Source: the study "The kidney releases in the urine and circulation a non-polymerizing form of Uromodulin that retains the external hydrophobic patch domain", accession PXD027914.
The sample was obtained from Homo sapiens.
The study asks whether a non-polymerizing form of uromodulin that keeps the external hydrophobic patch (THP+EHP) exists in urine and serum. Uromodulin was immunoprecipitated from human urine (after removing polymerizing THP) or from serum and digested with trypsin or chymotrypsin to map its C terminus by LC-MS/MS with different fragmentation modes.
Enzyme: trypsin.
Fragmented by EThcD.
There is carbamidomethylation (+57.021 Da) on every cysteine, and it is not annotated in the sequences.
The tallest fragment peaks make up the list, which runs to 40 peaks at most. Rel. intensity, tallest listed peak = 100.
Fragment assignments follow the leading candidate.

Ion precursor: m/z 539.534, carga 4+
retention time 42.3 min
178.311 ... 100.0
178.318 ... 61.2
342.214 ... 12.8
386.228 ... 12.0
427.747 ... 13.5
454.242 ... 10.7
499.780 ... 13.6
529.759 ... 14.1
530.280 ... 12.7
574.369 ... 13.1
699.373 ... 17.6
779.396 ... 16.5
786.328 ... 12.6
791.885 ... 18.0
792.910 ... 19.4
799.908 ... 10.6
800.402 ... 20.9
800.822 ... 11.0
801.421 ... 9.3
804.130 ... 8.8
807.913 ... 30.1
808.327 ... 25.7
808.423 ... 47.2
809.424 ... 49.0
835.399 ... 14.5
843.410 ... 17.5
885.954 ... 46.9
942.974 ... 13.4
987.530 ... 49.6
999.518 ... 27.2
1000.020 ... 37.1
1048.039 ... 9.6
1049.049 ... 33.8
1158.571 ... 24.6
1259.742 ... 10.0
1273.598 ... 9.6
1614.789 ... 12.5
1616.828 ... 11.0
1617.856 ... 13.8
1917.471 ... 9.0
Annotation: {"386.23": "z3", "499.78": "z8(2+)", "574.37": "c5", "791.89": "z13(2+)", "801.42": "b7", "807.91": "c14(2+)", "835.40": "z14(2+)", "843.41": "y14(2+)", "885.95": "c15(2+)", "942.97": "c16(2+)", "999.52": "c17(2+)", "1000.02": "c17(2+)+i", "1158.57": "c10", "1273.60": "c11", "1614.79": "c14"}
Possible peptides:
1. IIRSSEDPNEDIVERNIR (prob. 99%)
Molecular formula: C89H151N29O33 | Calculated monoisotopic mass: 2154.1029 Da | Explained intensity: 33% | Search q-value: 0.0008 | Protein: Immunoglobulin J chain (JCHAIN, P01591) | Protein positions: 44-61 | Organism: Homo sapiens | Stretches of unproven order: I1-S4, E6-D7, P8-E10, I12-E14